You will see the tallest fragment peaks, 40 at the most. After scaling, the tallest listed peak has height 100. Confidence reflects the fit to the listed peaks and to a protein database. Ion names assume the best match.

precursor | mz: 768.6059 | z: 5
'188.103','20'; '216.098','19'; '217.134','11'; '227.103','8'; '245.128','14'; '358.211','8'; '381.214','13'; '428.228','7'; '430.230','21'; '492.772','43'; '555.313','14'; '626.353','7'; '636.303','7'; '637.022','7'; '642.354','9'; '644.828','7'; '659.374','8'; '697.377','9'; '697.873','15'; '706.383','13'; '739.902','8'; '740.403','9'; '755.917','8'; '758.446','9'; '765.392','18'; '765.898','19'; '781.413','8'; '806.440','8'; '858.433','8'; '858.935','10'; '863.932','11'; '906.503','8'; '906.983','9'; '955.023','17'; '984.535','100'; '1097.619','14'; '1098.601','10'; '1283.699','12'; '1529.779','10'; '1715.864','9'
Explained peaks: a2 (188.103), b2 (216.098), int PF-CO (217.134), int PE (227.103), int PF (245.128), int PFL (358.211), int LQW (428.228), y4 (430.230), y9++ (492.772), int PEVTK (555.313), int PSLTVQ (626.353), int PFLYD (636.303), y17+++ (637.022), y11++ (642.354), y6 (659.374), y12-H2O++ (697.377), y12-NH3++ (697.873), y12++ (706.383), y13++ (755.917), y7 (758.446), y14++ (806.440), b15-H2O++ (863.932), y16++ (906.503), y17++ (955.023), y9 (984.535), y10 (1097.619), y11 (1283.699)
Candidate: NTPFLYDLVMTHALQWPSLTVQWLPEVTKPEGK - 0.90
Mods: none
Formula: C180H272N42O49S
Error: +3.3 ppm
Backbone bonds with an ion: 12 of 32
Taxon: Homo sapiens
Neutral mass: 3837.993 Da
Order taken from the database: N1-T2, P3-W16, S18-L19, P25-E26, T28-K29, P30-K33

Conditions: Biological source: Homo sapiens. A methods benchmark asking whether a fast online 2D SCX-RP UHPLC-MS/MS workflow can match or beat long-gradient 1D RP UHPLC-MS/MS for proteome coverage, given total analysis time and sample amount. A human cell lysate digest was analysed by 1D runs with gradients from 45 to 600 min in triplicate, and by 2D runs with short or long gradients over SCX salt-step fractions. The sample: material: cell lysate tryptic digest; method: 1D RP UHPLC-MS/MS, 600 min gradient. Proteins were digested with trypsin. How were the ions fragmented? By HCD.